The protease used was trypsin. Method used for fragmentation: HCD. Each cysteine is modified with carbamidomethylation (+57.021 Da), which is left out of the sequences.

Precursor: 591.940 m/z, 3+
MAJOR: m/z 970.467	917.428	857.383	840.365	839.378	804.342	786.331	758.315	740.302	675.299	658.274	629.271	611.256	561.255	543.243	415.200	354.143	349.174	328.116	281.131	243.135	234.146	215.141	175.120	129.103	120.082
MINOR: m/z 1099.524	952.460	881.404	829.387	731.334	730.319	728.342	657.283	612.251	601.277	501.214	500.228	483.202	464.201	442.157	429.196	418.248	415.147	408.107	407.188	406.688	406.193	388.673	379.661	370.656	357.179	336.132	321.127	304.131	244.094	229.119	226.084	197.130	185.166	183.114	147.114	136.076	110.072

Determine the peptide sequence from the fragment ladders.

A precursor at m/z 591.940 with charge 3+ means a neutral mass of 1772.798 Da.

y series read C-terminus first; origin at water plus a proton (19.018):
y1 147.114: +128.096 = K
y2 234.146: +87.032 = S
y3 349.174: +115.028 = D
y4 464.201: +115.027 = D
y5 561.255: +97.054 = P
y6 675.299: +114.044 = N
y7 804.342: +129.043 = E
y8 917.428: +113.086 = L/I
What is left from the last y ion to MH+: 856.38 = residues not identified by this step

b series | from N-terminus | start H+ (1.007):
b(n) 354.143: +353.136 = residues not identified by this step
b(n) 501.214: +147.071 = F
b(n) 629.271: +128.057 = Q
b(n) 758.315: +129.044 = E
b(n) 857.383: +99.068 = V
b(n) 970.467: +113.084 = L/I

From these steps alone: <353.136>FQEVLENPDDSK. Mass does not tell L from I, so L stands for either.

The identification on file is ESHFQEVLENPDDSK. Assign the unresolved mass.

ESH weighs 353.134, for the gap of 353.136.
The whole peptide comes to 1772.785 Da, against 1772.798 measured.

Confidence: 99%
What each peak is:
y1	147.11
y2	234.15
y3	349.17
y4	464.20
y5	561.26
y5(2+)	281.13
y6	675.30
y7	804.34
y8	917.43
b3	354.14
b4	501.21
b5	629.27
b6	758.32
b6(2+)	379.66
b7	857.38
b7(2+)	429.20
b8	970.47
y1-H2O	129.10
y5-H2O	543.24
y6-H2O	657.28
y6-NH3	658.27
y7-H2O	786.33
b3-H2O	336.13
b4-H2O	483.20
b5-H2O	611.26
b5-NH3	612.25
b6-H2O	740.30
b6-H2O(2+)	370.66
b7-H2O	839.38
b7-NH3	840.37
b8-H2O	952.46
a5	601.28
a6	730.32
a7	829.39
LE-CO internal	215.14
EN-H2O internal	226.08
EV internal	229.12
LE internal	243.14
EN internal	244.09
PDD internal	328.12
QEV internal	357.18
PDDS internal	415.15
NPDD internal	442.16
SHFQ internal	500.23
immonium H	110.07
immonium F	120.08